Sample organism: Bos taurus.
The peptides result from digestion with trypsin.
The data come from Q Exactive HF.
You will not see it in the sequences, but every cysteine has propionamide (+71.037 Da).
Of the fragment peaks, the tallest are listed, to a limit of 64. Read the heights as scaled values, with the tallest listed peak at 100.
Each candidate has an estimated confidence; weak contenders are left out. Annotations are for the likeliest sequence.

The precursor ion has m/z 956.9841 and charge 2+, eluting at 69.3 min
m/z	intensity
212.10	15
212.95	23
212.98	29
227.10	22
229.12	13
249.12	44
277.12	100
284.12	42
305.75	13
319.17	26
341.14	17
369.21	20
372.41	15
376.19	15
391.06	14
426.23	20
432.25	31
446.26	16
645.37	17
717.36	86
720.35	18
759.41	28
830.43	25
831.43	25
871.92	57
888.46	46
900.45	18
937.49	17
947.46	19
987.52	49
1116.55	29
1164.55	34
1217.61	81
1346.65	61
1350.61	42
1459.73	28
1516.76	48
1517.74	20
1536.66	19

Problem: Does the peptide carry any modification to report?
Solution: Nope.

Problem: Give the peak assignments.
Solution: [(319.17, "y3"), (432.25, "y4"), (645.37, "y7"), (759.41, "y8"), (888.46, "y9"), (987.52, "y10"), (1116.55, "y11"), (1217.61, "y12"), (1346.65, "y13"), (1459.73, "y14"), (1516.76, "y15"), (871.92, "y17^2"), (900.45, "y18^2"), (227.10, "int(PE)"), (229.12, "int(EV)"), (284.12, "int(GPE)")]

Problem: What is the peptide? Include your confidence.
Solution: IGPEGLETEVENGGVLGSR
Estimated confidence: very strong

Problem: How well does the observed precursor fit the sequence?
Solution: theoretical_mz=956.9842; error=-0.1 ppm.

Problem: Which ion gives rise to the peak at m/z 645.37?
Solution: Assignment for m/z 645.37: y7, i.e. the last 7 residues (GGVLGSR), charge 1+.